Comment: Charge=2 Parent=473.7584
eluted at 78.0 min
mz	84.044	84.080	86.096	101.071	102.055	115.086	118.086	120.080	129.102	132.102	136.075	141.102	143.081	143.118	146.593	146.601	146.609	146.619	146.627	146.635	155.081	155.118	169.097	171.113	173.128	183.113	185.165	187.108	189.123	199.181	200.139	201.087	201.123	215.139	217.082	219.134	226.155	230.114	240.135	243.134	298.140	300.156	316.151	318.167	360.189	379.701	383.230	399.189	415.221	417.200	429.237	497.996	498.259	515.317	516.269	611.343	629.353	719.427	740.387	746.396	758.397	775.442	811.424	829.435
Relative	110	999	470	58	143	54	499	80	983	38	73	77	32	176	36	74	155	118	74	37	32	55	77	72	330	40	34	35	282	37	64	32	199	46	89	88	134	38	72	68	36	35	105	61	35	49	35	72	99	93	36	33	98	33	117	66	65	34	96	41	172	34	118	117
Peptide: TVTDVIEAV (95%)
Monoisotopic mass: 945.5019 Da | Share of listed intensity explained: 46% | Bond coverage: 6 of 8 | Taxon: Homo sapiens | Measured neutral mass: 945.502 Da | Residues the ladder does not order: T1-V2, T3-D4
Peaks accounted for:
m/z 118.086: y1
m/z 189.123: y2
m/z 318.167: y3
m/z 746.396: y7
m/z 201.123: b2
m/z 417.200: b4
m/z 516.269: b5
m/z 629.353: b6
m/z 758.397: b7
m/z 829.435: b8
m/z 171.113: y2-18
m/z 300.156: y3-18
m/z 183.113: b2-18
m/z 399.189: b4-18
m/z 498.259: b5-18
m/z 611.343: b6-18
m/z 740.387: b7-18
m/z 811.424: b8-18
m/z 173.128: a2
m/z 298.140: internal VTD-18
m/z 316.151: internal VTD
m/z 415.221: internal VTDV
m/z 429.237: internal TDVI
m/z 84.044: imm E-18
m/z 86.096: imm L/I
m/z 102.055: imm E

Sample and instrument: Taxon: Homo sapiens. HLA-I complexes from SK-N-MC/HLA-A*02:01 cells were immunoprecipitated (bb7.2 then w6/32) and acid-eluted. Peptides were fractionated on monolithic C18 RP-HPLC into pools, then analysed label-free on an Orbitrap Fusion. Conditions of this sample: run type: fraction series; strain: SK-N-MC expressing HLA-A*02:01; material: cells; health: Ewing sarcoma; treatment: interferon gamma; dose: 100 IU/mL; time: 24 h; extract: HLA class I peptides (bb7.2 immunoprecipitation); fraction: 10. Undigested sample; no protease applied. Instrument: Orbitrap Fusion; fragmentation: HCD.